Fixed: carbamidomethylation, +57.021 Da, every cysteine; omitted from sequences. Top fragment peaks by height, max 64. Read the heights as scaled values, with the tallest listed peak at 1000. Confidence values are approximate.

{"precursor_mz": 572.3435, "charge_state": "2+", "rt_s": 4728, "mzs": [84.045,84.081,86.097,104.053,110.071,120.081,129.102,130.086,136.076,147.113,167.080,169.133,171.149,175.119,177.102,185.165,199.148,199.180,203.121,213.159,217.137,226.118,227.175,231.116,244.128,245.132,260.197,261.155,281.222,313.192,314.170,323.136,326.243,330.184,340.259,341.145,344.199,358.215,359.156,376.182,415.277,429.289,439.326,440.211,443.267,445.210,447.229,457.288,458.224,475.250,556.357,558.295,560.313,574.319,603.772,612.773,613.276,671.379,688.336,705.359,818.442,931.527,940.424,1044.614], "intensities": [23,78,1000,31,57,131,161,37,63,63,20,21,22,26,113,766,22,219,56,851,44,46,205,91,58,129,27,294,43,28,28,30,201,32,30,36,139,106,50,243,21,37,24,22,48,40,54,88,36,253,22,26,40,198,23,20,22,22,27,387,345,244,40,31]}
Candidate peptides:
1. VLILMVVDNK | almost certain
Formula: C52H94N12O14S | Theoretical neutral mass: 1142.6733 Da | Precursor error: -0.8 ppm | Cleavages seen: 9 of 9 | Protein: Protein translocase subunit SecA (secA, Q8DSF0) | Neutral mass: 1142.672 Da
Fragment matches:
84.081,immonium K-NH3
86.097,immonium L/I
104.053,immonium M
129.102,y1-H2O
130.086,y1-NH3
147.113,y1
185.165,a2
199.180,int LI-CO
203.121,int MV-CO
213.159,b2
217.137,int LM-CO
227.175,int LI
231.116,int MV
244.128,y2-NH3
245.132,int LM
261.155,y2
314.170,int VVD
326.243,b3
330.184,int MVV
340.259,int LIL
344.199,int LMV
358.215,int ILM
359.156,y3-NH3
376.182,y3
439.326,b4
443.267,int LMVV
445.210,int MVVD
458.224,y4-NH3
475.250,y4
574.319,y5
688.336,y6-NH3
705.359,y6
818.442,y7
931.527,y8
1044.614,y9

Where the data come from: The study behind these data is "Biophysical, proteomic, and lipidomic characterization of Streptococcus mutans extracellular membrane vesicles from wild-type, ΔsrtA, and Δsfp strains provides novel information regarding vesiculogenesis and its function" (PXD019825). The sample originates from Streptococcus mutans serotype C. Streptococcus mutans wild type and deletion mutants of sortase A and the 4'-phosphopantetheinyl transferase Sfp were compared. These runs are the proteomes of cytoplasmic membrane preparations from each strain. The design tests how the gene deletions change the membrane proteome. Protease used: trypsin. Spectra from Q Exactive HF.